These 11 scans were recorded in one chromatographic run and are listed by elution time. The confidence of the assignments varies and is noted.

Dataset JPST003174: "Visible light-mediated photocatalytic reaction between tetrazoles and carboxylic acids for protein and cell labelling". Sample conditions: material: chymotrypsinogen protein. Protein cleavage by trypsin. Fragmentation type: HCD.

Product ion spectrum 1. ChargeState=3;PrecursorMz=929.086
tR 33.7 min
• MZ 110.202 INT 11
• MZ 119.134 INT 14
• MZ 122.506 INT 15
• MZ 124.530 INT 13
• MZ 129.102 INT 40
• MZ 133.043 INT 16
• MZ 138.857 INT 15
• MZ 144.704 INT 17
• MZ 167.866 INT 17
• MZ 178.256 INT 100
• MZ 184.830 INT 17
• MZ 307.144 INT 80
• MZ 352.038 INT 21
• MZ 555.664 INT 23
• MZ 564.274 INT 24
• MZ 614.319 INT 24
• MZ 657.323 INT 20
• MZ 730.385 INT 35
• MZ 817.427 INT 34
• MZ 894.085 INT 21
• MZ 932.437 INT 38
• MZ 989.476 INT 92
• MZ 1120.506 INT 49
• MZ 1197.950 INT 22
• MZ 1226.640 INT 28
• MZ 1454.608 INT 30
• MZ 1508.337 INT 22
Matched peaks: y2 +C[Carbamidomethyl]K at 307.144; y7 at 730.385; y8 +S at 817.427; y10 +GD at 989.476; y1-H2O at 129.102; immonium C(cam) at 133.043
Hits:
* TM[Oxidation]LC[Carbamidomethyl]AGDARGQKDSC[Carbamidomethyl]QGDSGGPLVC[Carbamidomethyl]K as its M+1 isotope (confidence 60%)
Observed mass: 2784.236 Da (M+1 peak)

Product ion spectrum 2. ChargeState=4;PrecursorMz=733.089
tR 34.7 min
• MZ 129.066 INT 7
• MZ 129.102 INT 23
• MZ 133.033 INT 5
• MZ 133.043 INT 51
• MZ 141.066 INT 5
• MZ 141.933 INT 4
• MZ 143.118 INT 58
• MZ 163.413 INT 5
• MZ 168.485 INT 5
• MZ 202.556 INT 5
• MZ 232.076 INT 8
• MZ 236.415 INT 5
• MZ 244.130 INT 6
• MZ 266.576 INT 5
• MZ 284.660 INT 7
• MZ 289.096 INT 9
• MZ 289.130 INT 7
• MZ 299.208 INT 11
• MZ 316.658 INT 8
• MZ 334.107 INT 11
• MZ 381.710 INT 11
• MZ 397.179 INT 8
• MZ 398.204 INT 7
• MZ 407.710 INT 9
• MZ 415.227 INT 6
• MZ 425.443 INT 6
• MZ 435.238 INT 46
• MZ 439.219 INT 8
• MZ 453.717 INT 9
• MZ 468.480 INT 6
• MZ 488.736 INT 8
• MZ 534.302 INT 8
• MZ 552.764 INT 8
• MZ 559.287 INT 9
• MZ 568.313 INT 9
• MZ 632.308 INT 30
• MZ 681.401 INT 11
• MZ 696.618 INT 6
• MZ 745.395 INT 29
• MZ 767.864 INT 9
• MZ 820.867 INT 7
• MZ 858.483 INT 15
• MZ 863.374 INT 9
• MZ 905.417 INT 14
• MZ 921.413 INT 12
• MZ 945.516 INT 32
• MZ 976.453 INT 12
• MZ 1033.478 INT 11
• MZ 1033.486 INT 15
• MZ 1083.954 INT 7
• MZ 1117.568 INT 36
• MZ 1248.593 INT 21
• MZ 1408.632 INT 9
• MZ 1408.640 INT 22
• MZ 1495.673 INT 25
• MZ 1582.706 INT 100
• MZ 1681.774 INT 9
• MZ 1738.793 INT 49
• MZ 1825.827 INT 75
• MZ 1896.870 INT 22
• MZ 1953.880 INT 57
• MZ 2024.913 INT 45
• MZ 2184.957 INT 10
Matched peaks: y3 +C[Carbamidomethyl]KK at 435.238; y4 +V at 534.302; y8 at 858.483; y9 +S at 945.516; y11 +GD at 1117.568; y11++ at 559.287; y13 +C[Carbamidomethyl]M at 1408.640; y14 +S at 1495.673; y15 +S at 1582.706; y16 +V at 1681.774; y17 +G at 1738.793; y18 +S at 1825.827; y19 +A at 1896.870; y20 +G at 1953.880; y21 +A at 2024.913; y22 +C[Carbamidomethyl] at 2184.957; y27++ at 1408.632; b2 +IK[Carbamidomethyl] at 299.208; b5 +DAM[Oxidation] at 632.308; b5++ at 316.658; b6 +I at 745.395; b7 +C[Carbamidomethyl] at 905.417; b8 +A at 976.453; b8++ at 488.736; b9 +G at 1033.478; b10++ +A at 552.764; y1-H2O at 129.102; b5-CH4SO at 568.313; internal AG at 129.066; internal C[Carbamidomethyl]A at 232.076; internal SGV at 244.130; internal C[Carbamidomethyl]AG at 289.096; internal DAM[Oxidation] at 334.107; immonium C(cam) at 133.043
Hits:
* IK[Carbamidomethyl]DAM[Oxidation]IC[Carbamidomethyl]AGASGVSSC[Carbamidomethyl]MGDSGGPLVC[Carbamidomethyl]KK (confidence 60%)
* [Carbamidomethyl]-IKDAM[Oxidation]IC[Carbamidomethyl]AGASGVSSC[Carbamidomethyl]MGDSGGPLVC[Carbamidomethyl]KK (confidence 10%)
The doubt is over which residue is modified.
Observed mass: 2928.327 Da

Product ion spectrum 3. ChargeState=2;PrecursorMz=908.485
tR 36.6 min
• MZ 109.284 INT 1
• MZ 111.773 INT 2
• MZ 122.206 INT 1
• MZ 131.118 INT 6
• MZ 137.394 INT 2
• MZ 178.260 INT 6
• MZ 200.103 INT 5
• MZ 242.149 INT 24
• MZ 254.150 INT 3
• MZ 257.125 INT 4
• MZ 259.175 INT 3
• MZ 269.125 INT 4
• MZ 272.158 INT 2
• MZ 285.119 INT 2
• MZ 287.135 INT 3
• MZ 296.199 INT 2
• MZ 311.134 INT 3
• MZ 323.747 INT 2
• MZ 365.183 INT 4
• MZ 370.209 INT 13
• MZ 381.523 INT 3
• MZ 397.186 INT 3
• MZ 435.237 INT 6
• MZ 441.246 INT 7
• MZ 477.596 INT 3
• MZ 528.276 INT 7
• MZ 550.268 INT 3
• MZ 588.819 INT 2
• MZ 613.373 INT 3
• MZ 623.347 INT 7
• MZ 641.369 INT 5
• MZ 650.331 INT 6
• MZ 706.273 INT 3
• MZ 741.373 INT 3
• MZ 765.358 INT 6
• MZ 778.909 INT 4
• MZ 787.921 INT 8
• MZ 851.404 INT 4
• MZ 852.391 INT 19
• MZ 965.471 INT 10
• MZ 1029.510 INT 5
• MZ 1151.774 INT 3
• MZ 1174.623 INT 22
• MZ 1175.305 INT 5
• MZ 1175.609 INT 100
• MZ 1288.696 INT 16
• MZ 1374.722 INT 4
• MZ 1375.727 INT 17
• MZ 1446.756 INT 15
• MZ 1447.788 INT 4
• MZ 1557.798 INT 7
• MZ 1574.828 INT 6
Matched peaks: y3 +C[Carbamidomethyl]KK at 435.237; y5 +TN at 650.331; y6 +N[Deamidated] at 765.358; y7 +S at 852.391; y8 +L at 965.471; y10 +PL at 1175.609; y11 +L at 1288.696; y12 +S at 1375.727; y13 +A at 1446.756; y14 +Q at 1574.828; y14++ at 787.921; b2 +LQ at 242.149; b3 +Q at 370.209; b4 +A at 441.246; b5 +S at 528.276; b6 +L at 641.369; y14-NH3 at 1557.798; y14-H2O++ at 778.909; b6-H2O at 623.347; internal QA at 200.103; internal ASL-H2O at 254.150; internal QQ at 257.125; internal QAS-H2O at 269.125; internal ASL at 272.158; internal QAS at 287.135
Hits:
* LQQASLPLLSN[Deamidated]TNC[Carbamidomethyl]KK (confidence 60%)
* LQQASLPLLSNTN[Deamidated]C[Carbamidomethyl]KK (confidence 40%)
The doubt is over which residue is modified.
Observed mass: 1814.955 Da

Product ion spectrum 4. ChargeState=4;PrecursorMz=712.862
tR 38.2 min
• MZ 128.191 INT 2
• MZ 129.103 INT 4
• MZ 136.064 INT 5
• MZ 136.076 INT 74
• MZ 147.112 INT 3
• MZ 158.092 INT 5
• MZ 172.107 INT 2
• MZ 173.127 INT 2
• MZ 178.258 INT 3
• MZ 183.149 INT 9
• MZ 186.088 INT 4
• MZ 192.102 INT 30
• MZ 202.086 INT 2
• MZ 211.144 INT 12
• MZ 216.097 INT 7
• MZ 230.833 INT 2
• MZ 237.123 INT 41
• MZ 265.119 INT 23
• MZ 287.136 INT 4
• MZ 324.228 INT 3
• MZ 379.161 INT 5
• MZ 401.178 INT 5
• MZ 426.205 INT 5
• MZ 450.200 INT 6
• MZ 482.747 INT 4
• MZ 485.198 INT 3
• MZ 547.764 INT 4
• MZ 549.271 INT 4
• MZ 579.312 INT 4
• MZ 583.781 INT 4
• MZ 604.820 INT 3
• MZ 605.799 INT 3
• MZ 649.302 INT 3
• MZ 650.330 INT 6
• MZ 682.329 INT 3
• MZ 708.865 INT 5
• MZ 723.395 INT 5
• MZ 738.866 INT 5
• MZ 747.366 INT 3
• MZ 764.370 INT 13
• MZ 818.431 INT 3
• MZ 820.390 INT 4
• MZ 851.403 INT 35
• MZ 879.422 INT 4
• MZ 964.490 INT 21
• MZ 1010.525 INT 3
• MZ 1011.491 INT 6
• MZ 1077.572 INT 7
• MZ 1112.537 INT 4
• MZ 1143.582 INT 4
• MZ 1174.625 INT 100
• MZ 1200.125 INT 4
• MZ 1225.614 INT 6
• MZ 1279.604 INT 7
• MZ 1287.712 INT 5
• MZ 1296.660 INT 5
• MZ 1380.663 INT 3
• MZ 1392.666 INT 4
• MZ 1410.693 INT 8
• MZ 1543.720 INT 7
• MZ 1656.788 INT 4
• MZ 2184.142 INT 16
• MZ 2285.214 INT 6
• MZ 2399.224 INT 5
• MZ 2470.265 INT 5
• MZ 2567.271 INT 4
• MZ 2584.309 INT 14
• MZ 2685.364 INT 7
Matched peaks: y1 +K at 147.112; y5 at 650.330; y6 +N at 764.370; y7 +S at 851.403; y7++ at 426.205; y8 +L at 964.490; y8++ at 482.747; y9 +L at 1077.572; y10 +P at 1174.625; y11 +L at 1287.712; y13++ +AS at 723.395; y19 at 2184.142; y20 +T at 2285.214; y21 +N at 2399.224; y21++ at 1200.125; y22 +A at 2470.265; y23 +N at 2584.309; y24 +T at 2685.364; b2 +YT at 265.119; b3 +N at 379.161; b4 +A at 450.200; y1-H2O at 129.103; y10-NH3++ at 579.312; y23-NH3 at 2567.271; b14-H2O at 1543.720; b15-H2O at 1656.788; a2 at 237.123; internal NA-CO at 158.092; internal LP-CO at 183.149; internal NA at 186.088; internal LP at 211.144; internal TN at 216.097; internal TNA at 287.136; internal LPL at 324.228; internal TNAN at 401.178; immonium Y at 136.076
Hits:
* YTNANTPDRLQQ[Deamidated]ASLPLLSNTNC[Carbamidomethyl]KK (confidence 45%)
* YTNANTPDRLQ[Deamidated]QASLPLLSNTNC[Carbamidomethyl]KK (confidence 35%)
* YTNAN[Deamidated]TPDRLQQASLPLLSNTNC[Carbamidomethyl]KK (confidence 15%)
The doubt is over which residue is modified.
Observed mass: 2847.419 Da

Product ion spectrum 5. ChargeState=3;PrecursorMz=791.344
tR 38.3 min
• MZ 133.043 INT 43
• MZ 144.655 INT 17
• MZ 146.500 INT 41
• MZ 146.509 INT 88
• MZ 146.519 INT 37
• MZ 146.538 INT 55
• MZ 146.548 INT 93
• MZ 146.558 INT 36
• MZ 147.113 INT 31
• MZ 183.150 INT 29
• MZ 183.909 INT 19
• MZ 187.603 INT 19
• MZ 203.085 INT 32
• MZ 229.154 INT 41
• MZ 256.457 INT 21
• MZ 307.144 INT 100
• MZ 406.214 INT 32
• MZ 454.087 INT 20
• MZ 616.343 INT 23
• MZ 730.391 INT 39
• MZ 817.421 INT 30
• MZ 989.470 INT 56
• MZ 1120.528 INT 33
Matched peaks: y1 +K at 147.113; y2 +C[Carbamidomethyl] at 307.144; y3 +V at 406.214; y5 +PL at 616.343; y7 +GG at 730.391; y8 +S at 817.421; y10 +GD at 989.470; b2 +AM at 203.085; immonium C(cam) at 133.043
Hits:
* AMIC[Carbamidomethyl]AGASGVSSC[Carbamidomethyl]MGDSGGPLVC[Carbamidomethyl]K (confidence 90%)
Elemental formula: C93H158N28O34S5
Observed mass: 2371.010 Da
Cleavage: one end was not made by the enzyme

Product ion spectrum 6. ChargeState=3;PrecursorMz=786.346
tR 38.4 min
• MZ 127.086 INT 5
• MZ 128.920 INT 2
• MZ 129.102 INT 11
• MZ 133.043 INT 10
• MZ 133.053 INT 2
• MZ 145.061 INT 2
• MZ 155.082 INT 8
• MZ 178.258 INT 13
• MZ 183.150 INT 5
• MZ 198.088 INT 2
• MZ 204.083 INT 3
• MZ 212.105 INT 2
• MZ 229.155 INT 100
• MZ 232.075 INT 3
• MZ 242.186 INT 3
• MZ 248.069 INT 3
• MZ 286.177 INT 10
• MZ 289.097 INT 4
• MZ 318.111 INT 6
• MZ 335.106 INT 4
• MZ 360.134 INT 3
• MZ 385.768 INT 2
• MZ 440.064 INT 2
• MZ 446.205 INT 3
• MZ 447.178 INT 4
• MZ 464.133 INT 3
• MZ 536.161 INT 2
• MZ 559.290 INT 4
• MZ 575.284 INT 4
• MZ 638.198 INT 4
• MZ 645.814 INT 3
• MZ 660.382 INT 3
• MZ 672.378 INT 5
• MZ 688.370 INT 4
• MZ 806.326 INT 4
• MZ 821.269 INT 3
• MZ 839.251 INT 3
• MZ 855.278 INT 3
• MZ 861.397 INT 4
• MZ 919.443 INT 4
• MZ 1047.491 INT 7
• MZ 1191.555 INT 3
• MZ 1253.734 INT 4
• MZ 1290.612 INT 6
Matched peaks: y2 +PL at 229.155; y3 +G at 286.177; b2 +IK at 242.186; b5 +DAM[Oxidation] at 575.284; b6 +I at 688.370; b8 +C[Carbamidomethyl]A at 919.443; b10 +GA at 1047.491; b12 +SG at 1191.555; b13 +V at 1290.612; b13++ at 645.814; internal GP-CO at 127.086; internal SG at 145.061; internal GP at 155.082; internal GGP at 212.105; internal C[Carbamidomethyl]A at 232.075; internal SC[Carbamidomethyl] at 248.069; internal C[Carbamidomethyl]AG at 289.097; internal C[Carbamidomethyl]AGA at 360.134; immonium C(cam) at 133.043
Hits:
* IKDAM[Oxidation]IC[Carbamidomethyl]AGASGVSSC[Carbamidomethyl]MGDSGGPL (confidence 90%)
Elemental formula: C93H157N27O36S4
Observed mass: 2356.016 Da
Cleavage: one end was not made by the enzyme

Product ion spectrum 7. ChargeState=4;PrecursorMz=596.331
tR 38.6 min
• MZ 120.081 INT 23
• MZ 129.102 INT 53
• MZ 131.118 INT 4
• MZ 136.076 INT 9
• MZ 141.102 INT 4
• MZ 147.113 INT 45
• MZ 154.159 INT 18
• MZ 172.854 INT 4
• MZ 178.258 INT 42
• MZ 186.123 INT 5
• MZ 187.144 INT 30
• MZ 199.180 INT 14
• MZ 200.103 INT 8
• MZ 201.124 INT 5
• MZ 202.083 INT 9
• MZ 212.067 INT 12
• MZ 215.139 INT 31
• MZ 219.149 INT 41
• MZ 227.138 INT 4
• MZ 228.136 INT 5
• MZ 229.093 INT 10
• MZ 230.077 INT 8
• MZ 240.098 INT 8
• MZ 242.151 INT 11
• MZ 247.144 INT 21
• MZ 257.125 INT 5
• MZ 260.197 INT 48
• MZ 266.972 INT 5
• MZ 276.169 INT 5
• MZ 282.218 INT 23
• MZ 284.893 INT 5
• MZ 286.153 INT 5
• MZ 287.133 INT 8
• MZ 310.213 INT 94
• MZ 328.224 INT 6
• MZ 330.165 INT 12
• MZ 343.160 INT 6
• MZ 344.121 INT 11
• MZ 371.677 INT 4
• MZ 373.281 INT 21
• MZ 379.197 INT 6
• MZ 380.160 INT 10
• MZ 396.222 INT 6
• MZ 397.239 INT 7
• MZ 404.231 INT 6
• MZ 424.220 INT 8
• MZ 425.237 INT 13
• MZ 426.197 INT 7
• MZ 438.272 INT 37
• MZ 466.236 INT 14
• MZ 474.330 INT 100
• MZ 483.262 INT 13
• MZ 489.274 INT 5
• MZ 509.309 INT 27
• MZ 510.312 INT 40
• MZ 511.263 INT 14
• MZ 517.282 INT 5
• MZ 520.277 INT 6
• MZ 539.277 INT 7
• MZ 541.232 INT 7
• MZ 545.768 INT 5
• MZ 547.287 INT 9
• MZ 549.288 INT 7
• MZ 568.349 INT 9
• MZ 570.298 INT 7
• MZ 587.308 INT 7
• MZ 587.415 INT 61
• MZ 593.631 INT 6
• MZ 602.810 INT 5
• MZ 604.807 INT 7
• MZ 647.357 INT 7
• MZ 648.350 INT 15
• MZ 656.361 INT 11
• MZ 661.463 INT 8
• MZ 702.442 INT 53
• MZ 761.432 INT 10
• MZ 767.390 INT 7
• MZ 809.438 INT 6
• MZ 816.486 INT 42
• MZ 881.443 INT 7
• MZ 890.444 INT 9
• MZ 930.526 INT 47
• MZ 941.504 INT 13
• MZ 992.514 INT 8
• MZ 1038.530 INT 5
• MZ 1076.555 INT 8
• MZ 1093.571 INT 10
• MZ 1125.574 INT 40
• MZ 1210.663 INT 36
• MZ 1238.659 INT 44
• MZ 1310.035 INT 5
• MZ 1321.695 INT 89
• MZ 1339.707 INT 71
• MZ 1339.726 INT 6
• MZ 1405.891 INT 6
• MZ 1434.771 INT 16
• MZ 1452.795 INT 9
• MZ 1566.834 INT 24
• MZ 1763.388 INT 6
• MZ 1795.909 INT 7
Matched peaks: y1 +K at 147.113; y2 +L at 260.197; y3 +L at 373.281; y3++ at 187.144; y4 +T at 474.330; y5 +I at 587.415; y6 +D at 702.442; y7 +N at 816.486; y8 +N at 930.526; b2 +VF at 247.144; b6 at 761.432; b8 +YN at 1038.530; b9 +S at 1125.574; b10 +L at 1238.659; b11 +T at 1339.707; b12 +I at 1452.795; b13 +N at 1566.834; b15 +ND at 1795.909; y1-H2O at 129.102; b8-NH3++ at 511.263; b11-H2O at 1321.695; b12-H2O at 1434.771; a2 at 219.149; a10 at 1210.663; internal SL at 201.124; internal NS at 202.083; internal LT at 215.139; internal IN at 228.136; internal NN at 229.093; internal ND at 230.077; internal FK at 276.169; internal LTI-H2O at 310.213; internal LTI at 328.224; internal DIT at 330.165; internal NDI at 343.160; internal NND at 344.121; immonium F at 120.081; immonium Y at 136.076
Hits:
* VFKNSK[Carbamidomethyl]YNSLTINNDITLLK (confidence 40%)
* VFK[Carbamidomethyl]NSKYNSLTINNDITLLK (confidence 30%)
The doubt is over which residue is modified.
Observed mass: 2381.295 Da

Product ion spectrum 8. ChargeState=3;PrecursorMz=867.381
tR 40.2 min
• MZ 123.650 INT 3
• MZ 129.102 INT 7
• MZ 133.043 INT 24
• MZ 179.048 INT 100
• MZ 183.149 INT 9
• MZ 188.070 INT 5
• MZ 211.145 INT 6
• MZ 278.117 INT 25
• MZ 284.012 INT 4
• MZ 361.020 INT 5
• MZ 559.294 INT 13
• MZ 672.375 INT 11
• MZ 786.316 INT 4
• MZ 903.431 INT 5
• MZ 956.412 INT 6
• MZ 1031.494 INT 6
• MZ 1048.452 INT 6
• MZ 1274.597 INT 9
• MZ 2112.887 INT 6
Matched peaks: y1 +C[Carbamidomethyl] at 179.048; y2 +V at 278.117; b5 at 559.294; b6 +I at 672.375; b8 +C[Carbamidomethyl]A at 903.431; b10 +GA at 1031.494; b19++ at 956.412; b22 +SGG at 2112.887; b22-NH3++ at 1048.452; internal PL-CO at 183.149; internal PL at 211.145; immonium C(cam) at 133.043
Hits:
* IKDAMIC[Carbamidomethyl]AGASGVSSC[Carbamidomethyl]MGDSGGPLVC[Carbamidomethyl] (confidence 90%)
Elemental formula: C103H174N30O38S5
Observed mass: 2599.121 Da
Cleavage: one end was not made by the enzyme

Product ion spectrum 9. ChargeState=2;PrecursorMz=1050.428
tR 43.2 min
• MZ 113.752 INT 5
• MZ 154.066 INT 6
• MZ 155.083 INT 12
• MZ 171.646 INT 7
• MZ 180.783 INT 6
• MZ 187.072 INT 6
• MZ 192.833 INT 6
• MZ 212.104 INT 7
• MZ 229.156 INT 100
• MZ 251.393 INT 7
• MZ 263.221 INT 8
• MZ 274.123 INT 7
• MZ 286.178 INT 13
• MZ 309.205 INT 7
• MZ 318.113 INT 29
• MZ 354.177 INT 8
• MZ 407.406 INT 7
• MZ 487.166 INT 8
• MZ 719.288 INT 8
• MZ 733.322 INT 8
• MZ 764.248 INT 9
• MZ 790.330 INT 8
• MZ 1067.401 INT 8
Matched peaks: y2 +PL at 229.156; y3 +G at 286.178; y8 at 733.322; b2 +DA at 187.072; b3 +M at 318.113; b7 at 719.288; b8 +A at 790.330; internal GP at 155.083; internal GGP at 212.104; internal IC[Carbamidomethyl] at 274.123
Hits:
* DAMIC[Carbamidomethyl]AGASGVSSC[Carbamidomethyl]MGDSGGPL (confidence 90%)
Elemental formula: C81H134N24O33S4
Observed mass: 2098.841 Da
Cleavage: one end was not made by the enzyme

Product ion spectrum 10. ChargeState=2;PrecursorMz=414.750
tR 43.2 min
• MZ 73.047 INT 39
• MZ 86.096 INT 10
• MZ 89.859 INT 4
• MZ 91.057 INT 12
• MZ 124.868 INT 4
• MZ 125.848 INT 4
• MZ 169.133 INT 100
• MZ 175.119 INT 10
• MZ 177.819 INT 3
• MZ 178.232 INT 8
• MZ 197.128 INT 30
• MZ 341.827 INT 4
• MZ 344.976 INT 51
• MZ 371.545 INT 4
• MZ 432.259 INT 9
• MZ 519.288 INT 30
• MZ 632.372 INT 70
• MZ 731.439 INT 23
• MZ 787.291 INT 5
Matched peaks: y1 +R at 175.119; y4 +GLS at 432.259; y5 +S at 519.288; y6 +L at 632.372; y7 +V at 731.439; b2 +PV at 197.128; a2 at 169.133; immonium L/I at 86.096
Hits:
* PVLSGLSR (confidence 99%)
Elemental formula: C36H65N11O11
Observed mass: 827.485 Da
Cleavage: one end was not made by the enzyme

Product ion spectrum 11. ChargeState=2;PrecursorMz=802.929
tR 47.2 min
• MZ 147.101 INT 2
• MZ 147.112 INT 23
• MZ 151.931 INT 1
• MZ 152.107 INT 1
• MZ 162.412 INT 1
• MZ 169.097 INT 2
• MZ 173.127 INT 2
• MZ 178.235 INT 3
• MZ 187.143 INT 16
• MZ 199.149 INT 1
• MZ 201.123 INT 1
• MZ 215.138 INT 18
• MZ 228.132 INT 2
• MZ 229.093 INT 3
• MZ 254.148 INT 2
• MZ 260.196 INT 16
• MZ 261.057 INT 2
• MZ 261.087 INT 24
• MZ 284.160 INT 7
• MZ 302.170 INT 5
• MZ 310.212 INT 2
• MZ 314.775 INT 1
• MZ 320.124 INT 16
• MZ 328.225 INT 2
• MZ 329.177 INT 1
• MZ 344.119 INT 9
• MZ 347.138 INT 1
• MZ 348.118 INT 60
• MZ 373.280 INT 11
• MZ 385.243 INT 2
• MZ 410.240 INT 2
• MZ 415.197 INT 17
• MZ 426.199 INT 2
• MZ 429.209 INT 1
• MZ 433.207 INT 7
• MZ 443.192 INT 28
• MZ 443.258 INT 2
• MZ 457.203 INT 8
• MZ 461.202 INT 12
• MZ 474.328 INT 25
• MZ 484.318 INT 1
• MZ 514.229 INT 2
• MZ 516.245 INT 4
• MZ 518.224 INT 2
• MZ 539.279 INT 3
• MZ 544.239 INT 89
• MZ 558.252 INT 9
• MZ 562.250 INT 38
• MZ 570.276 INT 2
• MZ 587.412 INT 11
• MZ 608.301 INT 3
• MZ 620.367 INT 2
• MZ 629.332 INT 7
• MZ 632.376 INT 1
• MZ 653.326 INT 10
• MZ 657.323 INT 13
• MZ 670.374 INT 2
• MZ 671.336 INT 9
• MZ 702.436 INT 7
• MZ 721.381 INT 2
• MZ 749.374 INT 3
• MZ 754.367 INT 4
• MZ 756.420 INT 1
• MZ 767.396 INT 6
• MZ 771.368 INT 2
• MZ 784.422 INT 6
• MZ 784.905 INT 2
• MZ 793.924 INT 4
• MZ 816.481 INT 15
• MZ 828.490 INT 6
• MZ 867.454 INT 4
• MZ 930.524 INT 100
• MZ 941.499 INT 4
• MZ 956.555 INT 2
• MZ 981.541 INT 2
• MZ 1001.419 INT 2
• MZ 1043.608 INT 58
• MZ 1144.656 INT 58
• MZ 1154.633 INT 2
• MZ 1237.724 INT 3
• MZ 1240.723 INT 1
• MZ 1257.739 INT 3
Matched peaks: y1 +K at 147.112; y2 +L at 260.196; y3 +L at 373.280; y4 +T at 474.328; y5 +I at 587.412; y6 +D at 702.436; y7 +N at 816.481; y8 +N at 930.524; y9 +I at 1043.608; y10 +T at 1144.656; y11 +L at 1257.739; b2 +YN[Ammonia-loss] at 261.087; b3 +S at 348.118; b4 +L at 461.202; b5 +T at 562.250; y11-NH3 at 1240.723; y11-H2O++ at 620.367; b4-H2O at 443.192; b5-H2O at 544.239; b6-H2O at 657.323; b7-H2O at 771.368; b9-NH3 at 1001.419; a3 at 320.124; a4 at 433.207; p-H2O++ at 793.924; internal SL-CO at 173.127; internal LT-CO at 187.143; internal SL at 201.123; internal LT at 215.138; internal IN at 228.132; internal NN at 229.093; internal SLT-H2O at 284.160; internal SLT at 302.170; internal LTI-H2O at 310.212; internal LTI at 328.225; internal NND at 344.119; internal INND at 457.203
Hits:
* YN[Ammonia-loss]SLTINNDITLLK (confidence 70%)
Observed mass: 1603.843 Da